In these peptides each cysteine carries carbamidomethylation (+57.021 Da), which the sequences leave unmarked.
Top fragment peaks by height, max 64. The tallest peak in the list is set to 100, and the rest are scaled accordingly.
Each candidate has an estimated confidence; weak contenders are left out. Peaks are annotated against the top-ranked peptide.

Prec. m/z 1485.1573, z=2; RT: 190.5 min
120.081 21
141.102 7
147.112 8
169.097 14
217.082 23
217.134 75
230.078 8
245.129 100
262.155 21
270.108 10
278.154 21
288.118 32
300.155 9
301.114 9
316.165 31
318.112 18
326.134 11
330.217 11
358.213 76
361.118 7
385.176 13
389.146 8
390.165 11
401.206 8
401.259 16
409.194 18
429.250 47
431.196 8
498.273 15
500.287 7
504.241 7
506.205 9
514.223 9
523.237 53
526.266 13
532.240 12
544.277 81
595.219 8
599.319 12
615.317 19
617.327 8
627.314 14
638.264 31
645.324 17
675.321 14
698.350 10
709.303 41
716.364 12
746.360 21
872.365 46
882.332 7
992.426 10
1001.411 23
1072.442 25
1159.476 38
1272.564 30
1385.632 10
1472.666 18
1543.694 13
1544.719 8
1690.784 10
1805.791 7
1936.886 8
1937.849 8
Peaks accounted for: 147.11 y1+ | 278.15 y2+ | 409.19 y3+ | 523.24 y4+ | 638.26 y5+ | 709.30 y6+ | 872.37 y7+ | 1001.41 y8+ | 1072.44 y9+ | 1159.48 y10+ | 1272.56 y11+ | 1385.63 y12+ | 1472.67 y13+ | 1543.69 y14+ | 1690.78 y15+ | 1805.79 y16+ | 217.08 b2+ | 288.12 b3+ | 385.18 b4+ | 532.24 b5+ | 645.32 b6+ | 716.36 b7+ | 506.21 y4-NH3+ | 270.11 b3-H2O+ | 514.22 b5-H2O+ | 627.31 b6-H2O+ | 698.35 b7-H2O+ | 617.33 a6+ | 141.10 int AP-CO | 169.10 int AP | 217.13 int PF-CO | 230.08 int DN | 245.13 int PF | 300.16 int LAD | 301.11 int ADN | 316.17 int APF | 318.11 int ADM | 358.21 int PFL | 361.12 int DNM | 389.15 int ADMA | 401.21 int LSAE | 429.25 int APFL | 431.20 int LADM | 544.28 int PFLAD | 675.32 int PFLADM | 120.08 imm F
Peptide: SEAPFLADMAMDFASILSAEYADNMMK
ID confidence: 0.99
Calculated mass: 2968.3003 Da
Error: -0.1 ppm
Share of listed intensity explained: 84%
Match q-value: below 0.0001
Source protein: Dipeptide ABC transporter, substrate-binding protein (dppA, B4EZ87)
Residues: 170-196
Taxon: Proteus mirabilis

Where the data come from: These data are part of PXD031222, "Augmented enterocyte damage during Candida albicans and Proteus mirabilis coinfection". Species in the dataset: Candida albicans and Proteus mirabilis HI4320. Recorded for this sample: strain: HI4320; medium: KBM cell culture medium; treatment: none (unconditioned medium); time: 5 h. Digestion enzyme: trypsin. The mass spectrometer used for acquisition was Q Exactive HF.